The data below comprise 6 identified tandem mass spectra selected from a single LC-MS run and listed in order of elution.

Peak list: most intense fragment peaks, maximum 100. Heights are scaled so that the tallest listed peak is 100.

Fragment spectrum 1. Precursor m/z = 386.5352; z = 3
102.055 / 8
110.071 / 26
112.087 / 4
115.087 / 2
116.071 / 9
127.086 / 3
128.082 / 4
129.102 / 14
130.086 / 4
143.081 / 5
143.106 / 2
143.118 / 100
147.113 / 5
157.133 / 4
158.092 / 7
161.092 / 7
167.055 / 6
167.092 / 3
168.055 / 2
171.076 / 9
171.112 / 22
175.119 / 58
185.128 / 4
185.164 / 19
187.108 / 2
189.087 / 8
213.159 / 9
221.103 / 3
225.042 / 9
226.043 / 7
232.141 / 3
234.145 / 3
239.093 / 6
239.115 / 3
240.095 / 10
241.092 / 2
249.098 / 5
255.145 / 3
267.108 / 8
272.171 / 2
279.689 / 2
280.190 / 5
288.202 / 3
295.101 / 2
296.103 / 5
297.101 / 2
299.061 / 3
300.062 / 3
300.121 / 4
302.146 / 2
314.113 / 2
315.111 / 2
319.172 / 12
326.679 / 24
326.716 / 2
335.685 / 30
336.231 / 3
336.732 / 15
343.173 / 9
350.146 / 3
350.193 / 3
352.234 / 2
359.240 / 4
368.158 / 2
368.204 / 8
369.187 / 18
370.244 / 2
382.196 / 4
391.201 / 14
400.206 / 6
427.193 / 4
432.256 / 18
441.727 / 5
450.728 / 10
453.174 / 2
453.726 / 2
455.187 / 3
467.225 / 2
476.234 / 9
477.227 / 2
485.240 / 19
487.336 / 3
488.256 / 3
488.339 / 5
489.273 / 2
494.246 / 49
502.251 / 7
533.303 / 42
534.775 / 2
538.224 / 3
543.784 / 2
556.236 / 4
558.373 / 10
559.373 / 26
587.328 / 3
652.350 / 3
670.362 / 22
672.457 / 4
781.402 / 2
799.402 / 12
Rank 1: AVSTEHTLSGR
Conf.: 99%
Molecular formula: C47H80N16O18
Protein match: RRM domain-containing protein (AXG93_4009s1250, A0A176W292)
Residues: 36-46
Fragment assignments:
102.06	immonium E
110.07	immonium H
112.09	immonium R-NH3
143.12	a2
158.09	y1-NH3
161.09	int. ST-CO
171.08	int. ST-H2O
171.11	b2
175.12	y1
187.11	int. VS
189.09	int. ST
221.10	int. HT-H2O
232.14	y2
239.12	int. HT
249.10	int. EH-H2O
267.11	int. EH
302.15	y3-NH3
319.17	y3
326.68	y6-H2O²⁺
335.69	y6²⁺
350.15	int. TEH-H2O
368.16	int. TEH
391.20	y7-H2O²⁺
400.21	y7²⁺
432.26	y4
441.73	y8-H2O²⁺
450.73	y8²⁺
455.19	int. STEH
485.24	y9-H2O²⁺
494.25	y9²⁺
533.30	y5
534.78	y10-H2O²⁺
543.78	y10²⁺
652.35	y6-H2O
670.36	y6
781.40	y7-H2O
799.40	y7

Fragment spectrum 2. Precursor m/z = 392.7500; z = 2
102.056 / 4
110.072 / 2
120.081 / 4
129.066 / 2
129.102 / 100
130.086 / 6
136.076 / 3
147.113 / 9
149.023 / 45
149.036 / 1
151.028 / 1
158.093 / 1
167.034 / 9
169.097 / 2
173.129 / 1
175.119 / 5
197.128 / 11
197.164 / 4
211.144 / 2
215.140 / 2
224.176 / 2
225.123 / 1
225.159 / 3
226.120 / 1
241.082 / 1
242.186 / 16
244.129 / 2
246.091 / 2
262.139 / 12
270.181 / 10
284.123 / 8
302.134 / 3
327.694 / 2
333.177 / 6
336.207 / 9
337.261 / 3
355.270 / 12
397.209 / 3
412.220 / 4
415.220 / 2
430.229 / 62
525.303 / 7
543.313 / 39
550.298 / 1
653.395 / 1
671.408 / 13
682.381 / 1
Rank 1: IKIPADK
Conf.: 99%
Molecular formula: C36H65N9O10
Fragment assignments:
129.10	y1-H2O
130.09	y1-NH3
147.11	y1
169.10	int. PA
211.14	int. IP
224.18	b2-H2O
225.16	b2-NH3
242.19	b2
244.13	y2-H2O
262.14	y2
284.12	int. PAD
327.69	y6-NH3²⁺
333.18	y3
336.21	y6²⁺
337.26	b3-H2O
355.27	b3
397.21	int. IPAD
412.22	y4-H2O
430.23	y4
525.30	y5-H2O
543.31	y5
653.40	y6-H2O
671.41	y6

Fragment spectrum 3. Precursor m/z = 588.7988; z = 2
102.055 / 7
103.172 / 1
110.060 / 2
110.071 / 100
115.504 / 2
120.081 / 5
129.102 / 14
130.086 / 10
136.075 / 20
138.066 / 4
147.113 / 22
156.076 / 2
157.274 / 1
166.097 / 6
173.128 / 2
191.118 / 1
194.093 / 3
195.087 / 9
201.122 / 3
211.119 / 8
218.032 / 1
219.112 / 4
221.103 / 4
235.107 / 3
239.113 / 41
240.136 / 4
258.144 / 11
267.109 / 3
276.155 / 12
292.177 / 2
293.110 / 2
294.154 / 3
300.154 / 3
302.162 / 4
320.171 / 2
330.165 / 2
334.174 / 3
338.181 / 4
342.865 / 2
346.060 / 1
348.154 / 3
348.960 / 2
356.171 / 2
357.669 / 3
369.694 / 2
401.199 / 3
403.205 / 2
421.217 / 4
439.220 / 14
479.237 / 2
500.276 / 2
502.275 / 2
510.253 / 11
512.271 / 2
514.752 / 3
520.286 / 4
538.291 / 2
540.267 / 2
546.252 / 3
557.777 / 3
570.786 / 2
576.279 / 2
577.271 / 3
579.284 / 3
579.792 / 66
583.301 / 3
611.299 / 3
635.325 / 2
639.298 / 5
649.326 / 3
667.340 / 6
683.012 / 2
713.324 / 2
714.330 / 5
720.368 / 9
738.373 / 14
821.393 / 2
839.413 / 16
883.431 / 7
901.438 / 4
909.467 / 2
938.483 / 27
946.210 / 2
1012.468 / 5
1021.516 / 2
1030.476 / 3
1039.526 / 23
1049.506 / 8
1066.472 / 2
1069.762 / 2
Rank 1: HTVTVEAYEK
Conf.: 99%
Molecular formula: C52H81N13O18
Fragment assignments:
102.06	immonium E
110.07	immonium H
129.10	y1-H2O
130.09	y1-NH3
136.08	immonium Y
147.11	y1
173.13	int. TV-CO
201.12	int. TV
211.12	a2
221.10	b2-H2O
235.11	int. AY
239.11	b2
258.14	y2-H2O
276.16	y2
293.11	int. YE
300.15	int. VEA
320.17	b3-H2O
330.17	int. TVE
334.17	b6²⁺
338.18	b3
369.69	b7²⁺
401.20	int. TVEA
421.22	b4-H2O
439.22	y3
510.25	y4
520.29	b5-H2O
538.29	b5
579.79	precursor-H2O²⁺
639.30	y5
649.33	b6-H2O
667.34	b6
720.37	b7-H2O
738.37	b7
821.39	y7-H2O
839.41	y7
883.43	b8-H2O
901.44	b8
938.48	y8
1012.47	b9-H2O
1021.52	y9-H2O
1030.48	b9
1039.53	y9

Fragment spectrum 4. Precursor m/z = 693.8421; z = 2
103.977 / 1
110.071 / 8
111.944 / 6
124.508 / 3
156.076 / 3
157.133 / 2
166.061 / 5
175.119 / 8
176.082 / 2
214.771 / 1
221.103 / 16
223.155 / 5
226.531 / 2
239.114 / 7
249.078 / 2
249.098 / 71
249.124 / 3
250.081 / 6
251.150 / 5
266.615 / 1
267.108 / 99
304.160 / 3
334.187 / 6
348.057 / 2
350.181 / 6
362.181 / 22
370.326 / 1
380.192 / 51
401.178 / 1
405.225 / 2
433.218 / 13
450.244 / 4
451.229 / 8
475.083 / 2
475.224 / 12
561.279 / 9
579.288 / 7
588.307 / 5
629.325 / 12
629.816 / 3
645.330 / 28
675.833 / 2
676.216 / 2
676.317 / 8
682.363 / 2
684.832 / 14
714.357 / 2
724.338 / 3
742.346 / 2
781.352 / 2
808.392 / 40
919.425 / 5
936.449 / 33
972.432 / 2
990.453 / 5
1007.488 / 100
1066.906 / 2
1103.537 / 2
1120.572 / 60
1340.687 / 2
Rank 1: EHIAQYGLGNER
Conf.: 99%
Molecular formula: C59H91N19O20
Fragment assignments:
110.07	immonium H
175.12	y1
223.16	int. HI-CO
239.11	a2
249.10	b2-H2O
251.15	int. HI
267.11	b2
304.16	y2
362.18	b3-H2O
380.19	b3
401.18	y3-NH3
433.22	b4-H2O
450.24	int. HIAQ
451.23	b4
475.22	y4
561.28	b5-H2O
579.29	b5
588.31	y5
629.33	y11²⁺
645.33	y6
684.83	precursor-H2O²⁺
714.36	a6
724.34	b6-H2O
742.35	b6
808.39	y7
919.43	y8-NH3
936.45	y8
990.45	y9-NH3
1007.49	y9
1103.54	y10-NH3
1120.57	y10

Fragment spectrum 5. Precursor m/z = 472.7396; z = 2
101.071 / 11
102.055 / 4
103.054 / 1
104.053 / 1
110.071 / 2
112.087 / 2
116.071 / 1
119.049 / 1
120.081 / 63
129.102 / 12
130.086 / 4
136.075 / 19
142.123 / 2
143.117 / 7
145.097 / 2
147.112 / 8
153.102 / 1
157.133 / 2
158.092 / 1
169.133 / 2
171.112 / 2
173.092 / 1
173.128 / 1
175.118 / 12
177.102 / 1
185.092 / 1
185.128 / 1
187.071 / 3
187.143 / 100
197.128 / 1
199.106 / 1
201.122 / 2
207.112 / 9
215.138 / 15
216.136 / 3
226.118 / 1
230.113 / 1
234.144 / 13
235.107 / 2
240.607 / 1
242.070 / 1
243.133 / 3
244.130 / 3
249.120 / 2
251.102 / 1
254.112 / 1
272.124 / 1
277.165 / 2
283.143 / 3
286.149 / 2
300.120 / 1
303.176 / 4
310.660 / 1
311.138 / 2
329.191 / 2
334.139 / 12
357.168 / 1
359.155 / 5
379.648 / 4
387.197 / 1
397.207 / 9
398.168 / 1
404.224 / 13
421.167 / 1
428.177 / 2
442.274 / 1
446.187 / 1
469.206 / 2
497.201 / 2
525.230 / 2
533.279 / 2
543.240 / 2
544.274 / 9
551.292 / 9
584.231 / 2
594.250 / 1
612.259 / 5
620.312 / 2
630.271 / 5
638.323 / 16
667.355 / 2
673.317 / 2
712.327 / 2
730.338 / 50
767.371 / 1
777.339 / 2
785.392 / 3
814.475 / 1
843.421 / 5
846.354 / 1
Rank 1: TLGEFYSK
Conf.: 99%
Molecular formula: C44H65N9O14
Protein match: Uncharacterized protein (AXG93_2402s1210, A0A176VUU0)
Residues: 260-267
Fragment assignments:
102.06	immonium E
120.08	immonium F
129.10	y1-H2O
130.09	y1-NH3
136.08	immonium Y
143.12	int. LG-CO
147.11	y1
171.11	int. LG
187.07	int. GE
187.14	a2
197.13	b2-H2O
215.14	b2
216.14	y2-H2O
234.14	y2
251.10	int. YS
283.14	int. FY-CO
311.14	int. FY
334.14	int. GEF
397.21	y3
398.17	int. FYS
497.20	int. GEFY
544.27	y4
673.32	y5
712.33	y6-H2O
730.34	y6
843.42	y7
Looks chimeric with: KDDPSSFSFTQR [z=3] - y1 175.12, b2 244.13, y2 303.18, b3 359.16, y3 404.22, b5 543.24, y4 551.29, b6 630.27, y5 638.32, b7 777.34, y6 785.39

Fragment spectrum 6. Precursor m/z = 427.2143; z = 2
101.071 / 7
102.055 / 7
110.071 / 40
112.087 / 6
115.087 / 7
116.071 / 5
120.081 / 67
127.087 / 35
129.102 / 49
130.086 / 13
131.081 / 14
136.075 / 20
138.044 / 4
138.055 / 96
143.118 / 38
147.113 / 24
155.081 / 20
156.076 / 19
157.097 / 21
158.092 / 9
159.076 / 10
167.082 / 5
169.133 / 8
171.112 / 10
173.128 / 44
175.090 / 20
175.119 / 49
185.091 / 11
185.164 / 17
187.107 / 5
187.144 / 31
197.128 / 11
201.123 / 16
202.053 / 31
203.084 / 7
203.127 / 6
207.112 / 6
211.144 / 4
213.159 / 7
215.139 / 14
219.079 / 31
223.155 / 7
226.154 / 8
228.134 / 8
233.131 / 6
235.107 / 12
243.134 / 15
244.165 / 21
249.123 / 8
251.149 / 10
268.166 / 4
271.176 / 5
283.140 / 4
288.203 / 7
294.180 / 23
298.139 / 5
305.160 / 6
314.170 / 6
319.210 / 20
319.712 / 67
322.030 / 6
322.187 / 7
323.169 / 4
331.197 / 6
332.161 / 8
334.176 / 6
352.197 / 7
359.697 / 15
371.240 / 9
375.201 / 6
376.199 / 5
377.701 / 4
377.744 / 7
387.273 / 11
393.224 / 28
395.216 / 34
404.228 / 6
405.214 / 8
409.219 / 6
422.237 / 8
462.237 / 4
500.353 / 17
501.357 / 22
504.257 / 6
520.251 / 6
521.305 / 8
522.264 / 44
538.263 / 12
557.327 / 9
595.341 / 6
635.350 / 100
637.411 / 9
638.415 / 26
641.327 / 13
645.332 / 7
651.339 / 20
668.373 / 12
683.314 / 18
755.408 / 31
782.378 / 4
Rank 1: AM[Oxidation]LEAFR
Conf.: 99%
Molecular formula: C37H60N10O11S
Protein match: Ferredoxin--nitrite reductase, chloroplastic (Mp_3g24720, A0AAF6B4F9)
Residues: 353-359
Fragment assignments:
102.06	immonium E
112.09	immonium R-NH3
120.08	immonium F
155.08	b2-CH4SO
158.09	y1-NH3
175.12	y1
219.08	b2
268.17	b3-CH4SO
305.16	y2-NH3
314.17	int. LEA
322.19	y2
332.16	b3
376.20	y3-NH3
393.22	y3
395.22	precursor-CH4SO²⁺
504.26	y4-H2O
522.26	y4
635.35	y5
782.38	y6

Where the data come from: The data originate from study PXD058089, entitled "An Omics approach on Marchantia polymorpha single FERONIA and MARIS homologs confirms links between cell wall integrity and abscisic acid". The sample was prepared from Marchantia polymorpha. Experimental condition: run type: fraction series; material: thallus with rhizoids; pooled conditions: Tak-1, Tak-2, Mpfer-1, Mpmri-1; extract: strong cation exchange fractionation; fraction: SCX fraction 8. The sample was digested using trypsin. The instrument in this experiment was Q Exactive Plus; ions were fragmented by HCD.